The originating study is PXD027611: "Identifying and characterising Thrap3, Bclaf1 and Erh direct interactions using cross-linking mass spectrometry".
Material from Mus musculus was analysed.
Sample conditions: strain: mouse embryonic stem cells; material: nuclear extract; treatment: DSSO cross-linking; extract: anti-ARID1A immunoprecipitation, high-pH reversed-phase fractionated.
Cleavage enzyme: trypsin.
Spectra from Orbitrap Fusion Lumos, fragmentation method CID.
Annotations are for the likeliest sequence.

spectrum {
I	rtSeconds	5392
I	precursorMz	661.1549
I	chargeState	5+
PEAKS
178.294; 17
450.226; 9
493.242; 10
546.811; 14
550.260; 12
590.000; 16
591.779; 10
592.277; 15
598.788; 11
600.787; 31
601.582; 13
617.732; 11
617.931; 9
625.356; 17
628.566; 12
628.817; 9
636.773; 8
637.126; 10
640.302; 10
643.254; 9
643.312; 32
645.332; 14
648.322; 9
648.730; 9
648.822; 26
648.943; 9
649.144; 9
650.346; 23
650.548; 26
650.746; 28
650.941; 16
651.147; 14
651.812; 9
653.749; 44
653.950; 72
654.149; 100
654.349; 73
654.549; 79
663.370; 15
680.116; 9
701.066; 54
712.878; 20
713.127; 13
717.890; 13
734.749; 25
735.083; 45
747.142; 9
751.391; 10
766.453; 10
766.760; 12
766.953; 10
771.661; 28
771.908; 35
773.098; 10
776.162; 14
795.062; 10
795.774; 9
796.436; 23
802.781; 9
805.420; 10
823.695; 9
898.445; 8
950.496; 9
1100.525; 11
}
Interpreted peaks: none made
Candidate peptides: unassigned
Neutral mass: 3300.738 Da